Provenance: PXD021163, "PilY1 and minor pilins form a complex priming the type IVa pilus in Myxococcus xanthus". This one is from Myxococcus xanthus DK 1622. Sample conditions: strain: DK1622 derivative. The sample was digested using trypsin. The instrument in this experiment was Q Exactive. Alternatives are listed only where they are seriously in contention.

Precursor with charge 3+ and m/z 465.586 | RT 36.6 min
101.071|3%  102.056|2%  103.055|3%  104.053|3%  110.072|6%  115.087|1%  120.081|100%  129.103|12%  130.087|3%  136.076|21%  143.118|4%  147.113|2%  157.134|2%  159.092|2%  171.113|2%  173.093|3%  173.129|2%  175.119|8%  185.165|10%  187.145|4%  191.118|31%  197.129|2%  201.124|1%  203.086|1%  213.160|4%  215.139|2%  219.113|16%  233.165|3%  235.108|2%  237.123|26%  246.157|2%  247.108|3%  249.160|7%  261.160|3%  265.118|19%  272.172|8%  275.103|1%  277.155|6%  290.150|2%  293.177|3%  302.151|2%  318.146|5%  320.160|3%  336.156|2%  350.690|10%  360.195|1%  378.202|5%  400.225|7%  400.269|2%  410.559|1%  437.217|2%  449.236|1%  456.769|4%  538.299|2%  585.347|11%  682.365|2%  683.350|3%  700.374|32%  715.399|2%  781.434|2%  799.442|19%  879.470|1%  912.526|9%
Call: FATYLVN[+0.9840]GQKPR [50%]; alternatively FATYIVN[+0.9840]GQKPR [50%]
Leucine and isoleucine cannot be told apart here.
Peak annotations, assuming the first: 175.119 = y1, 272.172 = y2, 400.269 = y3, 585.347 = y5, 293.177 = y5²⁺, 700.374 = y6, 350.690 = y6²⁺, 799.442 = y7, 400.225 = y7²⁺, 912.526 = y8, 456.769 = y8²⁺, 538.299 = y9²⁺, 219.113 = b2, 320.160 = b3, 683.350 = y6-NH3, 302.151 = b3-H2O, 191.118 = a2, 173.093 = internal AT, 185.165 = internal LV-CO, 213.160 = internal LV, 237.123 = internal TY-CO, 247.108 = internal TY-H2O, 249.160 = internal YL-CO, 265.118 = internal TY, 277.155 = internal YL, 318.146 = internal ATY-H2O, 336.156 = internal ATY, 378.202 = internal TYL, 449.236 = internal ATYL, 101.071 = imm Q, 120.081 = imm F, 136.076 = imm Y